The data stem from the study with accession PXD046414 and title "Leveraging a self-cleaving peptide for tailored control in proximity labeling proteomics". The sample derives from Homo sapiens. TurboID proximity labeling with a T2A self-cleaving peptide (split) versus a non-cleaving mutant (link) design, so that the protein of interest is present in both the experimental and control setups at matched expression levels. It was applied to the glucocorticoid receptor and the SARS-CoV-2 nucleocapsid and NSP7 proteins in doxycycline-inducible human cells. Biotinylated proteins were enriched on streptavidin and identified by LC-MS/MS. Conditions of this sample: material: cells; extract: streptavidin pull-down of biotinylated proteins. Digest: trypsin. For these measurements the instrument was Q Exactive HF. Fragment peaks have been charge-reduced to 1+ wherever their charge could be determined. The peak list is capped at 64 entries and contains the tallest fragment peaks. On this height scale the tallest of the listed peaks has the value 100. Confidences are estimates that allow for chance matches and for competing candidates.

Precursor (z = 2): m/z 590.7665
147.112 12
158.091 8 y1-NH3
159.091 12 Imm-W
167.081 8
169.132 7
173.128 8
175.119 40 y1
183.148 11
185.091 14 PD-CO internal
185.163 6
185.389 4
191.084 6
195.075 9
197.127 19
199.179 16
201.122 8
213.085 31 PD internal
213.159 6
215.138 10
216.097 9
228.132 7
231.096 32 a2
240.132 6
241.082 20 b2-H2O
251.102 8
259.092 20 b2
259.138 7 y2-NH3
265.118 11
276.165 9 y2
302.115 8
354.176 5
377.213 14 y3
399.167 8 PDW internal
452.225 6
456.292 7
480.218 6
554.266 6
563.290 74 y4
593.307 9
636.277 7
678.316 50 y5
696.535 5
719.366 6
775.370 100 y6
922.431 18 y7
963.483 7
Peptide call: EEFPDWTTR
Estimated confidence: 99%
Other contenders: -
Modifications: none; Elemental formula: C53H73N13O18; Calculated mass: 1179.5197 Da; Cleavages seen: 7 of 8; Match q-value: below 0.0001; Protein's organism: Homo sapiens; Order not fixed by the main ion series: none